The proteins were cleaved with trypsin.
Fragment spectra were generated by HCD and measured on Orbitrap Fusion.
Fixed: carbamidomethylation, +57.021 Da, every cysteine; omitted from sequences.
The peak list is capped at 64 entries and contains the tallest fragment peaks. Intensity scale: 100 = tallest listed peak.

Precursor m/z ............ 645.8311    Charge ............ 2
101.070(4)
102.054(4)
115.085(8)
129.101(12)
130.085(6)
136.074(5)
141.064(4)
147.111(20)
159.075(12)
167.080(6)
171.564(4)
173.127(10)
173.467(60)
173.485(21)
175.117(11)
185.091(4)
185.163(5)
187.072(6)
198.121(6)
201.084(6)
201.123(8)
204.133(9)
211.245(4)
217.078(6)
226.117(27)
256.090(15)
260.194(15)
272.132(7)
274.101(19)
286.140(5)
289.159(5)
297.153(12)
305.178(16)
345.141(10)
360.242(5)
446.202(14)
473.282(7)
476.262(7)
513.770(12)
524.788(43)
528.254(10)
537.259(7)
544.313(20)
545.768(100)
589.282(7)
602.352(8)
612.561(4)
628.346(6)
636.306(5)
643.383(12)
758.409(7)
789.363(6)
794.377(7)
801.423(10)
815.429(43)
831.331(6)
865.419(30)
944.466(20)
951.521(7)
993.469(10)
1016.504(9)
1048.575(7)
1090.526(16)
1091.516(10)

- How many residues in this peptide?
  Length: 11 residues.

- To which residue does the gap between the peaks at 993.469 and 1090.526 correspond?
  The step is 97.057; proline (P) has residue mass 97.053 and matches it.

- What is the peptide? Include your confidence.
  LSPQAM[+15.9949]NCIIK
Confidence in the match: 99%

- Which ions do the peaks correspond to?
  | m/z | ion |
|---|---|
| 147.111 | y1+ |
| 260.194 | y2+ |
| 794.377 | y6+ |
| 865.419 | y7+ |
| 993.469 | y8+ |
| 1090.526 | y9+ |
| 545.768 | y9++ |
| 589.282 | y10++ |
| 201.123 | b2+ |
| 129.101 | y1-H2O+ |
| 130.085 | y1-NH3+ |
| 801.423 | y7-CH4SO+ |
| 513.770 | y9-CH4SO++ |
| 537.259 | y9-NH3++ |
| 173.127 | a2+ |
| 297.153 | internal PQA |
| 101.070 | imm. Q |

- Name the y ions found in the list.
  y1, y2, y6, y7, y8, y9 and y10.

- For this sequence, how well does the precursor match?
  The calculated m/z comes out at 645.8309, for an error of +0.4 ppm.

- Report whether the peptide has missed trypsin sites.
  Missed sites: 0.

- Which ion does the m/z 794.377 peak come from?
  Peak at m/z 794.377, assigned y6+: the last 6 residues (MNCIIK), charge 1+.